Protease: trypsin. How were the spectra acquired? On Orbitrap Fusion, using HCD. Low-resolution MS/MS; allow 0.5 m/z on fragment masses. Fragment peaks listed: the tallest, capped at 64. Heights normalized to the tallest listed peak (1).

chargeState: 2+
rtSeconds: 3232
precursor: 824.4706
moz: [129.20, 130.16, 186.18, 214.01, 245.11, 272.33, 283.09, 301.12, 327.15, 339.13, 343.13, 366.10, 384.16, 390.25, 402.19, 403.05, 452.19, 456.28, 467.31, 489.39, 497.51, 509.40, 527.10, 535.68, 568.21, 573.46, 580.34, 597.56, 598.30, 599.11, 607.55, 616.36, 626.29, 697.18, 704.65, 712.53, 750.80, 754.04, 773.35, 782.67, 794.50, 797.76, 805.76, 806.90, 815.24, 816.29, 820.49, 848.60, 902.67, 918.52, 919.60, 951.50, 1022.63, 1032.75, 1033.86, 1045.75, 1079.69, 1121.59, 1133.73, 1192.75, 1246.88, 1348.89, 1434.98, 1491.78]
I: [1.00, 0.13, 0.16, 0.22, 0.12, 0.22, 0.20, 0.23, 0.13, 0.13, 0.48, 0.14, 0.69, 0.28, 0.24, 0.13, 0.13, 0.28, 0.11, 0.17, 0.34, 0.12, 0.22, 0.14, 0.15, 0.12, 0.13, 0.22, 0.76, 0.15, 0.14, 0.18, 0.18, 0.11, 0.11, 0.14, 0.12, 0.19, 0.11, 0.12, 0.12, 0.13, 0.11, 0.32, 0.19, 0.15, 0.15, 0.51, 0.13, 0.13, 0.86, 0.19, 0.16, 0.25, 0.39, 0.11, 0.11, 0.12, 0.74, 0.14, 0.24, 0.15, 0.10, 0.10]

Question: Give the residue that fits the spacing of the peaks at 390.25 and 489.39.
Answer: A residue mass of 99.07, that of valine (V), matches the observed gap of 99.14.

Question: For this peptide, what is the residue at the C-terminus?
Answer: Lysine, symbol K.

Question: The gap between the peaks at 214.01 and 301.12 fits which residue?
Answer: For a gap of 87.11, the match is serine (S), with residue mass 87.03.

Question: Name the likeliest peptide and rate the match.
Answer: (+57.02)-VGSTLTIAPYVVKDK [85%]

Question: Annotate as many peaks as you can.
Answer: 129.20 -> a1, 919.60 -> y8, 598.30 -> b6-H2O, 1133.73 -> y10, 384.16 -> b4-H2O, 848.60 -> y7, 497.51 -> b5-H2O, 390.25 -> y3, 1032.75 -> y9, 402.19 -> b4, 1246.88 -> y11, 301.12 -> b3, 214.01 -> b2, 283.09 -> b3-H2O, 616.36 -> b6, 489.39 -> y4, 186.18 -> a2, 599.11 -> b6-H2O isotope, 245.11 -> y2-NH3, 1491.78 -> y14, 1434.98 -> y13

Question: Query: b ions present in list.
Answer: b2, b3, b4 and b6.

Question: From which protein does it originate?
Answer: Methanol dehydrogenase, alpha subunit (mxaF, A0A1P8QPB7), residues 181 to 195; it is shared, with other genes numbering 1.

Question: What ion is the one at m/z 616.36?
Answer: m/z 616.36, ion b6, the first 6 residues (VGSTLT), charge 1+.